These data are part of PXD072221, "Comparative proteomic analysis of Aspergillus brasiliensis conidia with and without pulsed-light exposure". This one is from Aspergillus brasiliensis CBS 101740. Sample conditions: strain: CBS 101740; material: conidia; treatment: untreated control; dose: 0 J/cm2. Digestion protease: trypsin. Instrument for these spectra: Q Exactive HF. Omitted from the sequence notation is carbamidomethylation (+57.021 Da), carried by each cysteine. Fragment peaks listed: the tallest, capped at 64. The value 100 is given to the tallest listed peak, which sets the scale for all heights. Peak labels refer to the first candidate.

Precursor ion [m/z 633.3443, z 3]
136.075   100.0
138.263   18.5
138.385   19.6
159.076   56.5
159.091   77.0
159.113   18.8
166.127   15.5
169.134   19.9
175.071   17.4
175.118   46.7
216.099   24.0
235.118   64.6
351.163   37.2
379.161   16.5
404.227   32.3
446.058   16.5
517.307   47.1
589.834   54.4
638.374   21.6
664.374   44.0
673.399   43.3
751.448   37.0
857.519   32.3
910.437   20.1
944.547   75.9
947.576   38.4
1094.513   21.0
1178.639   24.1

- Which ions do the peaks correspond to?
  136.075,Imm-Y
159.076,b2
175.118,y1
216.099,b3
235.118,internal PH
351.163,a4
379.161,b4
517.307,y5
589.834,y12²⁺
673.399,y7
857.519,y9
944.547,y10
1094.513,b11-H2O

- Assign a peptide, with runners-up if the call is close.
  1. TGGYILDPHSAIGVAASLR	0.99

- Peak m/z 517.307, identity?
  The ion observed at m/z 517.307 is y5. It represents the last 5 residues (AASLR), charge 1+.

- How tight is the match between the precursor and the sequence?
  The theoretical value, m/z 633.3425, yields a relative error of +2.8 ppm.

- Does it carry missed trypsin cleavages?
  None were missed.

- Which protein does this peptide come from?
  Threonine synthase (ASPBRDRAFT_43453, A0A1L9UKJ6), residues 433 to 451.